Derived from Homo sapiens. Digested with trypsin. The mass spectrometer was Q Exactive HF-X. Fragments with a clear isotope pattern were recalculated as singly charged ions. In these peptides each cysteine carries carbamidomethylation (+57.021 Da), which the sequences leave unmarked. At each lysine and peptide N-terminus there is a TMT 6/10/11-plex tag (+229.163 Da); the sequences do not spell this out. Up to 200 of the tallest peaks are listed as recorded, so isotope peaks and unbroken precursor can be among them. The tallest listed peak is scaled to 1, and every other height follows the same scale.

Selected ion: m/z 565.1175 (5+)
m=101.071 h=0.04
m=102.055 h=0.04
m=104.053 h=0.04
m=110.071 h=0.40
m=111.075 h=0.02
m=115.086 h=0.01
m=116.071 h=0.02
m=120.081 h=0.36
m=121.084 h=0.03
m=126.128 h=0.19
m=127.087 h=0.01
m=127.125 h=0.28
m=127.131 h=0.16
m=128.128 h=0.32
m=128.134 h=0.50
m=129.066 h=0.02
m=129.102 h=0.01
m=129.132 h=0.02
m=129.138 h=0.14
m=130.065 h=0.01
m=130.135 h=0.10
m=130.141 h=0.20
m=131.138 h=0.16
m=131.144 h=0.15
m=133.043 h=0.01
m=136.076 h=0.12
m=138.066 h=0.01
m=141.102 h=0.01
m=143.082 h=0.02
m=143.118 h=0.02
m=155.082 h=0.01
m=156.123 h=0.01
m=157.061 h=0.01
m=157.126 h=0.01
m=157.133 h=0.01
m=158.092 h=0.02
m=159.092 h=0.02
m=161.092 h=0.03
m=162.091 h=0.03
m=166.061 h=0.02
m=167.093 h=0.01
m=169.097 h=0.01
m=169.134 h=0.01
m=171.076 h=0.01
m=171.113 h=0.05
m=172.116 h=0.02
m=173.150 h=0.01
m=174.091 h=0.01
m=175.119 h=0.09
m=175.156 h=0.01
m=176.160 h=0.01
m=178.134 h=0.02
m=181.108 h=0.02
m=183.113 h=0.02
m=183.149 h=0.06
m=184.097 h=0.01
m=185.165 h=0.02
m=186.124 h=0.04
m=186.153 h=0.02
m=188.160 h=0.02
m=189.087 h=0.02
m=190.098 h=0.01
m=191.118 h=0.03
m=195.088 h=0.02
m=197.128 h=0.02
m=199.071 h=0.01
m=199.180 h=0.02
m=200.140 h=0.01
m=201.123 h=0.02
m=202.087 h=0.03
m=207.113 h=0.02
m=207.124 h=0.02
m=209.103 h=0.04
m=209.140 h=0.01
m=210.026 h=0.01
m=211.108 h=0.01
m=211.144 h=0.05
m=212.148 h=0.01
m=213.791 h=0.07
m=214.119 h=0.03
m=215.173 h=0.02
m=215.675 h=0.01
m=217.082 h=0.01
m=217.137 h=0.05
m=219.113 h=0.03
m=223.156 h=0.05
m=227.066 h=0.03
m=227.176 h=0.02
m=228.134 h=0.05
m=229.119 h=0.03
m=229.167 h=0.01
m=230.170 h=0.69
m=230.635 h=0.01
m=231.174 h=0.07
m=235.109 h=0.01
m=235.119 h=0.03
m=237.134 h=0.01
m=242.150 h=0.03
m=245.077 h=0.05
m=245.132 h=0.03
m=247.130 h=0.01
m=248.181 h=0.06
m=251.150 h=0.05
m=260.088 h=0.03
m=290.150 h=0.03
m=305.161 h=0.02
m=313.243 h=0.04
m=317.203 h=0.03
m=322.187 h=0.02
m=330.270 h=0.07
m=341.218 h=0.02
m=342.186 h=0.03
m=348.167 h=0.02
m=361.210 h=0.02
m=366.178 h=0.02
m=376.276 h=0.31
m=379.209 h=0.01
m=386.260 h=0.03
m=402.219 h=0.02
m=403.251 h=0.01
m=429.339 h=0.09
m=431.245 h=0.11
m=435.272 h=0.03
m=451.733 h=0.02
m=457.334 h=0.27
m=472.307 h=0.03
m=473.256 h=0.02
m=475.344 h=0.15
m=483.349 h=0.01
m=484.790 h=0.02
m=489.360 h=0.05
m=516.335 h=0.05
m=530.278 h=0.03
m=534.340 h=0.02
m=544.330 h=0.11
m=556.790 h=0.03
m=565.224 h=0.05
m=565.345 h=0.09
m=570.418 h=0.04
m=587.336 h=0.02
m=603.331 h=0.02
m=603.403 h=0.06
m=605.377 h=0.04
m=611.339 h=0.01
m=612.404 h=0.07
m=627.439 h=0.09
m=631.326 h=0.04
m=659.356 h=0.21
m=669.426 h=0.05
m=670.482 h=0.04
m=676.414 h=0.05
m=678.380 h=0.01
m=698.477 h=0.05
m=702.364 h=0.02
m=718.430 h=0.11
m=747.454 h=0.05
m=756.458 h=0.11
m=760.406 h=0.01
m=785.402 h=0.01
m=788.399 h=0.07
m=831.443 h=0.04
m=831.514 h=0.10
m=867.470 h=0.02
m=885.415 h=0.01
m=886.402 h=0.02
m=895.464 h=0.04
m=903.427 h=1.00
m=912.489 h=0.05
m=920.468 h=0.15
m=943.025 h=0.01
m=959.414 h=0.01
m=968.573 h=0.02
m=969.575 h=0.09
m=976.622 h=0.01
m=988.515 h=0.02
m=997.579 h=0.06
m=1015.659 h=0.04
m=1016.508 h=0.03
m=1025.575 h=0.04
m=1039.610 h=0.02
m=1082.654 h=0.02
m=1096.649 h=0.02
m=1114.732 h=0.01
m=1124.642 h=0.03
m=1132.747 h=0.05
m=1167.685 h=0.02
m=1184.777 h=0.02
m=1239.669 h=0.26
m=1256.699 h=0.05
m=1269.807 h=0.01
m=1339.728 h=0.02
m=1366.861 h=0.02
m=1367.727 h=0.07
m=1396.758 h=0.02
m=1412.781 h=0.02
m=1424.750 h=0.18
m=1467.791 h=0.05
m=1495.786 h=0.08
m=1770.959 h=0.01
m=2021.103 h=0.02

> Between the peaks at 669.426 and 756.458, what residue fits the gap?
Peak-to-peak difference 87.032; matches serine (S), residue mass 87.032.

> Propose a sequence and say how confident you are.
EYRPHLVDQGAMLLNVSGHVK (confident, 99%)

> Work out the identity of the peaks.
230.17: tag ion
128.13: tag reporter
110.07: imm. H
128.13: tag reporter
376.28: y1
127.13: tag reporter
457.33: y2-18
1239.67: b8
130.14: tag reporter
126.13: tag reporter
1424.75: b10
127.13: tag reporter
131.14: tag reporter
475.34: y2
131.14: tag reporter
129.14: tag reporter
136.08: imm. Y
756.46: y5
130.14: tag reporter
969.58: y7
1495.79: b11
612.40: y3
231.17: tag ion iso1
1367.73: b9
997.58: a6
1467.79: a11
912.49: b5
669.43: y4
1025.58: b6
104.05: imm. M
895.46: b5-17
102.06: imm. E
101.07: imm. Q
1124.64: b7
129.13: tag reporter
1082.65: y8
111.08: imm. H iso1
1096.65: a7
1339.73: a9
1396.76: a10
341.22: LLN internal
611.34: b8-18(2+)
379.21: b4-18(2+)
678.38: b3